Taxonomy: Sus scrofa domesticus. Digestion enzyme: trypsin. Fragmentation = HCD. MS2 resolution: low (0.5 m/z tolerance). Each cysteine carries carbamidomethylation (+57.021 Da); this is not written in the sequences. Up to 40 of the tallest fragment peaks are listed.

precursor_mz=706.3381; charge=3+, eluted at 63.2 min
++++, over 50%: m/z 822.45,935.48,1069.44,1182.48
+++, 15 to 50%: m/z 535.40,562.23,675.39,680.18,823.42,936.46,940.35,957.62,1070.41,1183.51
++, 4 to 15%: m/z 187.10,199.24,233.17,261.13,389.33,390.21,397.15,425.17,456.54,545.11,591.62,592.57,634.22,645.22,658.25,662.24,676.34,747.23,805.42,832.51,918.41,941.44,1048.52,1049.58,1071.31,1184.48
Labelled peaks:
* 562.23 = y(5)
* 675.39 = y(6) +L
* 822.45 = y(7) +F
* 935.48 = y(8) +I
* 1048.52 = y(9) +I
* 425.17 = b(4)
* 680.18 = b(7) +PAS
* 389.33 = b(8)²⁺ +P
* 940.35 = b(9) +Y
* 1069.44 = b(10) +E
* 535.40 = b(10)²⁺
* 1182.48 = b(11) +I
* 591.62 = b(11)²⁺
* 957.62 = b(17)²⁺
* 187.10 = y(2)-NH3
* 545.11 = y(5)-NH3
* 658.25 = y(6)-NH3
* 805.42 = y(7)-NH3
* 918.41 = y(8)-NH3
* 397.15 = a(4)
* 676.34 = y(6) M+1
* 823.42 = y(7) M+1
* 936.46 = y(8) M+1
* 941.44 = b(9) M+1
* 1049.58 = y(9) M+1
* 1070.41 = b(10) M+1
* 1183.51 = b(11) M+1
Proposed peptide: DS(fo)GHPASPYEIIFLRDSQG (prob. 40%) / (fo)-DSGHPASPYEIIFLRDSQG (prob. 35%) / DSGHPAS(fo)PYEIIFLRDSQG (prob. 10%)
Observed mass: 2115.992 Da